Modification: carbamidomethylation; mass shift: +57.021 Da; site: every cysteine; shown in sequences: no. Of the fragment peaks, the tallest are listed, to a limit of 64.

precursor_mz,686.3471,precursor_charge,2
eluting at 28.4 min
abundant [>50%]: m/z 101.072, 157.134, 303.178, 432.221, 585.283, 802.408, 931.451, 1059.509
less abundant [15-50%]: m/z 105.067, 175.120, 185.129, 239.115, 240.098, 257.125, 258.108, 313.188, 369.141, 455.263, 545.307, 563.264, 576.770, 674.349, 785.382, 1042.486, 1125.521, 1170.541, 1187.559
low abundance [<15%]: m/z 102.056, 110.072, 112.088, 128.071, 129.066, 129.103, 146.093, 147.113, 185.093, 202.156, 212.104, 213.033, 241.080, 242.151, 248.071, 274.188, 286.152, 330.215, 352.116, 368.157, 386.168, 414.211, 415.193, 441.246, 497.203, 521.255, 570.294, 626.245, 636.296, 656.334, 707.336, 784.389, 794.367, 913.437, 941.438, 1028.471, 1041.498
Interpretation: ALQQEQEIEQR
Assignment confidence: very strong
Chemical formula: C56H94N18O22 | Calculated monoisotopic mass: 1370.6790 Da | Precursor error: +0.5 ppm | Explained intensity: 76% | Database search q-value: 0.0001 | Precursor neutral mass: 1370.680 Da | Order not fixed by the main ion series: A1-L2
Ions assigned:
* 175.12 = y1 +R
* 303.18 = y2 +Q
* 432.22 = y3 +E
* 545.31 = y4 +I
* 674.35 = y5 +E
* 802.41 = y6 +Q
* 931.45 = y7 +E
* 1059.51 = y8 +Q
* 1187.56 = y9 +Q
* 185.13 = b2 +AL
* 313.19 = b3 +Q
* 441.25 = b4 +Q
* 570.29 = b5 +E
* 286.15 = y2-NH3
* 414.21 = y3-H2O
* 415.19 = y3-NH3
* 656.33 = y5-H2O
* 785.38 = y6-NH3
* 913.44 = y7-H2O
* 1041.50 = y8-H2O
* 1042.49 = y8-NH3
* 521.26 = y8-H2O++
* 1170.54 = y9-NH3
* 585.28 = y9-H2O++
* 157.13 = a2
* 240.10 = int QE-H2O
* 242.15 = int LQ
* 257.13 = int QQ
* 258.11 = int QE
* 368.16 = int QQE-H2O
* 386.17 = int QQE
* 101.07 = immonium Q
* 102.06 = immonium E
* 112.09 = immonium R-NH3
Another precursor seems to contribute: SCPSFSASSEGTR (2+, m/z 686.79): b2 248.07, y6 636.30, y7 707.34, y8 794.37, y9 941.44, y10 1028.47, y11 1125.52

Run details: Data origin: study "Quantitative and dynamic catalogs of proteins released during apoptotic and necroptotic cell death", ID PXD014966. Sample source (organism): Homo sapiens. Experimental condition: time: 7 h; method: label-free. The proteins were cleaved with trypsin. The experiment used HCD for fragmentation.